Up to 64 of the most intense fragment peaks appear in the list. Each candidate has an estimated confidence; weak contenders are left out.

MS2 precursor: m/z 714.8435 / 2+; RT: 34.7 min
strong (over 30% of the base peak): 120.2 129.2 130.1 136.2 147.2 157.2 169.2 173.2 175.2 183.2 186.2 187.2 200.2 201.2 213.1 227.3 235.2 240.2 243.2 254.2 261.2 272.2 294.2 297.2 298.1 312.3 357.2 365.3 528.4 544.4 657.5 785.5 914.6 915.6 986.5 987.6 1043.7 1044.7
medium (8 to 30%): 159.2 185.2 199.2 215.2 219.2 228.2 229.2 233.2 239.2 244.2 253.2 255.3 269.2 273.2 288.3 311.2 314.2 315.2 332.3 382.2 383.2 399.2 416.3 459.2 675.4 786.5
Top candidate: EGQQPDVFYAFK
Confidence: near certain, 99%
Elemental formula: C67H93N15O20 | Error: +0.2 ppm | From protein: alanine transaminase (409196, A0A7M7GL01) | Protein positions: 478-489 | Organism: Apis mellifera | Neutral mass: 1427.672 Da | Order not fixed by the main ion series: E1-Q4, P5-V7
Assigned peaks: {"147.2": "y1", "294.2": "y2", "365.3": "y3", "528.4": "y4", "675.4": "y5", "986.5": "y8", "129.2": "y1-H2O", "657.5": "y5-H2O", "169.2": "b2-H2O", "297.2": "b3-H2O", "159.2": "a2", "120.2": "immonium F", "136.2": "immonium Y", "987.6": "y8 M+1"}

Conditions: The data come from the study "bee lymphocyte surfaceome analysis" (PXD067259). Organism of origin: Apis mellifera. Recorded for this sample: material: hemocytes; extract: cell-surface tryptic shaving peptides. Peptides were produced with trypsin as the protease. The peptide ions were fragmented by HCD; the mass spectrometer was Orbitrap Exploris 240. Expect fragment mass errors of up to 0.5 m/z.